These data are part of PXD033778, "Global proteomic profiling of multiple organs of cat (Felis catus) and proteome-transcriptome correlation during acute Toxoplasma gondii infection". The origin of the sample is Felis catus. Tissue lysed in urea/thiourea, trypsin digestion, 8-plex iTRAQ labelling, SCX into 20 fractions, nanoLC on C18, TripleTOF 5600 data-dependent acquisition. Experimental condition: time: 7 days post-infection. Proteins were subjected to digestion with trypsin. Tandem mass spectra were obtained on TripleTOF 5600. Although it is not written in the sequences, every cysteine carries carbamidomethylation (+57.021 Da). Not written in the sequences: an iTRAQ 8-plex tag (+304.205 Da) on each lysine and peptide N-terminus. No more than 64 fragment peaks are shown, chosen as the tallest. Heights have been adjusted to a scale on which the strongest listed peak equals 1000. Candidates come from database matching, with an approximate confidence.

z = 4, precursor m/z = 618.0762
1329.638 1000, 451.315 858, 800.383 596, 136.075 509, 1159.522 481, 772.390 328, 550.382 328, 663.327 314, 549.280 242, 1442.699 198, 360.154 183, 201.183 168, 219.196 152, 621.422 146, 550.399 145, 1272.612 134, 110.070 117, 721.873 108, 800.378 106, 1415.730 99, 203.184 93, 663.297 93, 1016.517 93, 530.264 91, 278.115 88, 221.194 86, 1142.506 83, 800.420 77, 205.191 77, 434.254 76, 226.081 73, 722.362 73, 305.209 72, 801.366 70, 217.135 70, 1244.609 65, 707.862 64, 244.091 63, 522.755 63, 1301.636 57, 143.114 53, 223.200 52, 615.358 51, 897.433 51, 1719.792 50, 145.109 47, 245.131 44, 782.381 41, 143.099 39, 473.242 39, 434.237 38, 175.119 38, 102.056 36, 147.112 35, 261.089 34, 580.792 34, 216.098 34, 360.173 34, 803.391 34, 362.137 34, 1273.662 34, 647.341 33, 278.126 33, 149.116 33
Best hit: EDNHPFDLGLYNEAVK (firm, 99%)
Elemental formula: C97[13C]14H169N27[15N]2O34 | Intensity explained: 72% | Observed mass: 2468.276 Da | Order taken from the database: N12-E13
Labelled peaks:
  1329.638 b9+
  451.315 y1+
  800.383 b4+
  136.075 immonium Y
  1159.522 b7+
  772.390 a4+
  550.382 y2+
  663.327 b3+
  549.280 b2+
  1442.699 b10+
  360.154 PFD internal
  621.422 y3+
  1272.612 b8+
  110.070 immonium H
  721.873 b10++
  278.115 YN internal
  1142.506 b7-NH3+
  434.254 b1+
  226.081 NE-H2O internal
  1244.609 a8+
  244.091 NE internal
  522.755 b6++
  1301.636 a9+
  897.433 b5+
  782.381 b4-H2O+
  216.098 NE-CO internal
  803.391 b11++